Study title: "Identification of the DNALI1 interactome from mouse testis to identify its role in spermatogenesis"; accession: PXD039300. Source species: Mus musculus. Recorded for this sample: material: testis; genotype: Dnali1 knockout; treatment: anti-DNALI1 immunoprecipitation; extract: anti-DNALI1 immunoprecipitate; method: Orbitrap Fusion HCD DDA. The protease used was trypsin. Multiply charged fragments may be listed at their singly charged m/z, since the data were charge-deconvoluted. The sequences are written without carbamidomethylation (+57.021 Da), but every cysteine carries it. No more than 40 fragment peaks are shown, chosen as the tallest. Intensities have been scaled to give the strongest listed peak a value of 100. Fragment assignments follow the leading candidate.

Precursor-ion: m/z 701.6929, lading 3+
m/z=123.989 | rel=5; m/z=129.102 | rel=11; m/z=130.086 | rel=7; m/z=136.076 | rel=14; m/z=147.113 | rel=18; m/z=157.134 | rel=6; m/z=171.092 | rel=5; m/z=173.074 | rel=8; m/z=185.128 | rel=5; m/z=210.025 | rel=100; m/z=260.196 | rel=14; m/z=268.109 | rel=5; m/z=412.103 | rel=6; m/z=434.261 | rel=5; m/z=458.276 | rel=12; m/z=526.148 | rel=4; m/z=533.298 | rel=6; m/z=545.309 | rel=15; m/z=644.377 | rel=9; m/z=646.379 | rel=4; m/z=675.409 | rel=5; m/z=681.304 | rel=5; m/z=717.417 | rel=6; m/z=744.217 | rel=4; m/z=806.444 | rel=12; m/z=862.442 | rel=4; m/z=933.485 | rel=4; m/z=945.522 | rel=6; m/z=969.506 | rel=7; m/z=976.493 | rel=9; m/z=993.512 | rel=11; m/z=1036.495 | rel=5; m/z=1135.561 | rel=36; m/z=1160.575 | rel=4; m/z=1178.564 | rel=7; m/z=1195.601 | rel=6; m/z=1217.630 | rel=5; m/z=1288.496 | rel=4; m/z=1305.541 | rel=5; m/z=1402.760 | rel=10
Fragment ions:
y1 +K	147.113
y2 +L	260.196
y4 +SS	434.261
y6 +QL	675.409
y8 +FM[Oxidation]	969.506
y1-H2O	129.102
y1-NH3	130.086
Proposed sequence: ATLTADKSSSTAFM[Oxidation]QLSSLK (90%)
Chemical formula: C89H151N23O33S
Mass error: +0.2 ppm
Intensity explained: 16%
Bonds covered: 5 of 19
Source protein: Igh protein (Igh, Q6PF95)
Protein positions: 87-106
Order not shown by the fragments: A1-A12, F13-M14, Q15-L16